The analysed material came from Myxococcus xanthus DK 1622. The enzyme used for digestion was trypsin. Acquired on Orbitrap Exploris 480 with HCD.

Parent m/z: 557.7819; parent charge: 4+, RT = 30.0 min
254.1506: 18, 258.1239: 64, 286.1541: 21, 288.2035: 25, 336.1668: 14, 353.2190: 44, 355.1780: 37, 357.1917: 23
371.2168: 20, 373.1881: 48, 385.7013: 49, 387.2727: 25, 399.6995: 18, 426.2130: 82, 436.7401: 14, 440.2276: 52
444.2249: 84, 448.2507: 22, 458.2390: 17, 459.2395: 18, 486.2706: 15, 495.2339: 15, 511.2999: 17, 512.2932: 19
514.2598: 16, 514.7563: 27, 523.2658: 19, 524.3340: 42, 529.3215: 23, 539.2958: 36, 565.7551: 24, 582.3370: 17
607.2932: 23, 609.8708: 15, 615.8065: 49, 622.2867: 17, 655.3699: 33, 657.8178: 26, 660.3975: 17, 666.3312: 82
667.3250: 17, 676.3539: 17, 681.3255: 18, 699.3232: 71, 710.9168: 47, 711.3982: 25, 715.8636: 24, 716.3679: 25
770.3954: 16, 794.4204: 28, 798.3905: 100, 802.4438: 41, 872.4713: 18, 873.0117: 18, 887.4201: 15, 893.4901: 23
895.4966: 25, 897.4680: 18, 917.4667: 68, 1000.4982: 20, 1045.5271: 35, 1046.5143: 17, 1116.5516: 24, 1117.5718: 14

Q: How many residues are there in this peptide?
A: Residues: 20.

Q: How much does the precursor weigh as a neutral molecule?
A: Neutral mass = 4 × (m/z − 1.00728) = 2227.098 Da.

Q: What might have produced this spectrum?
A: GTHQAFGVVTNAQDFMHVLR 0.99

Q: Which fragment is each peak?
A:
  288.2035 y2
  387.2727 y3
  399.6995 b8++
  440.2276 b9-H2O++
  459.2395 y7++
  495.2339 b5
  514.2598 y8-H2O++
  514.7563 y8-NH3++
  523.2658 y8++
  524.3340 y4
  607.2932 y10-NH3++
  615.8065 y10++
  655.3699 y5
  657.8178 y11-NH3++
  666.3312 y11++
  699.3232 b7
  715.8636 y12++
  716.3679 y12++ isotope
  770.3954 a8
  798.3905 b8
  802.4438 y6
  897.4680 b9
  917.4667 y7
  1045.5271 y8
  1116.5516 y9

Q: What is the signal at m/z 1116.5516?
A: The annotation at m/z 1116.5516 is y9, which stands for the last 9 residues (AQDFMHVLR), charge 1+.

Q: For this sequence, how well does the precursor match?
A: The deviation from the calculated m/z of 557.7812 is +1.3 ppm.

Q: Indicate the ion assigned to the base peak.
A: The peak at m/z 798.3905 comes from b8, that is, the first 8 residues (GTHQAFGV), charge 1+.